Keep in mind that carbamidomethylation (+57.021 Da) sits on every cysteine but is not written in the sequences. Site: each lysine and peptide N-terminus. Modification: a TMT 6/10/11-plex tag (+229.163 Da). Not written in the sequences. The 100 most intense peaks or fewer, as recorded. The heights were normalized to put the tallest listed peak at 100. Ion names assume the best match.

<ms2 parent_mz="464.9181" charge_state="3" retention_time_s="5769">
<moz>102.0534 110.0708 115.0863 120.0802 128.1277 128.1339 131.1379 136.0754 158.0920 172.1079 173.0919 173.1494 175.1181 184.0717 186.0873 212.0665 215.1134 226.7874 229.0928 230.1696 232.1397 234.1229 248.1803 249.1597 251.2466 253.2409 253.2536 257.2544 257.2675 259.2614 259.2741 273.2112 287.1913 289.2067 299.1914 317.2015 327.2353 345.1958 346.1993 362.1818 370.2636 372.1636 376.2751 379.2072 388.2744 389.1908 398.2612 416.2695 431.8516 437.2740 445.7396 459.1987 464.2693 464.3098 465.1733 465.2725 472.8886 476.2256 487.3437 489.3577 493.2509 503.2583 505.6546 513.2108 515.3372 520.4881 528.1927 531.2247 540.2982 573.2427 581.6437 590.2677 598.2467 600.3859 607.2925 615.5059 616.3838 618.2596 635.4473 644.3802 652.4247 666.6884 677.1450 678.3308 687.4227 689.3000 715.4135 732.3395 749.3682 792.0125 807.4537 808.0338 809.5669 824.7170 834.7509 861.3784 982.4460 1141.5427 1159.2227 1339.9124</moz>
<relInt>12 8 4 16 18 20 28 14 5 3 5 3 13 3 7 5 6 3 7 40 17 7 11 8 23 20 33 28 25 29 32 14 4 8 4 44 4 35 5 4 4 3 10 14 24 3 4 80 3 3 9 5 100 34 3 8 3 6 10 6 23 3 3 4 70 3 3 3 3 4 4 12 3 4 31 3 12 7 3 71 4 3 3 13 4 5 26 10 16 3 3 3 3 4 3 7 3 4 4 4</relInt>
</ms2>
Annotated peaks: 175.1181 y1, 232.1397 y2, 379.2072 y3, 493.2509 y4, 607.2925 y5, 678.3308 y6, 749.3682 y7, 317.2015 b1, 416.2695 b2, 515.3372 b3, 644.3802 b4, 715.4135 b5, 158.0920 y1-NH3, 215.1134 y2-NH3, 362.1818 y3-NH3, 476.2256 y4-NH3, 590.2677 y5-NH3, 732.3395 y7-NH3, 861.3784 y8-NH3, 398.2612 b2-H2O, 289.2067 a1, 388.2744 a2, 487.3437 a3, 616.3838 a4, 687.4227 a5, 186.0873 internal-AN, 229.0928 internal-NN, 102.0534 Imm-E, 120.0802 Imm-F, 230.1696 cleaved tag, 128.1277 tag reporter, 128.1339 tag reporter, 131.1379 tag reporter
Plausible peptides:
1) SVVEAANNFGR (confidence 99%)
Chemical formula: C57[13C]4H98N17[15N]O19
Calculated monoisotopic mass: 1391.7360 Da
Precursor mass error: -2.5 ppm
Source protein: NAD(P) transhydrogenase, mitochondrial (MGAL_10B079845, A0A8B6HSX3)
Precursor neutral mass: 1391.732 Da
Order not fixed by the main ion series: none

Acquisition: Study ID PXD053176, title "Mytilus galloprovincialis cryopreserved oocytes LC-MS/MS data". The specimen is from Mytilus galloprovincialis. Recorded for this sample: material: oocytes; multiplexed conditions: seawater control, DMSO 1.5 M, ethylene glycol 1.5 M, each cryoprotectant with flash freezing or monitored slow freezing; fraction: 5. The enzyme used for digestion was trypsin. The instrument used was LTQ Orbitrap Elite.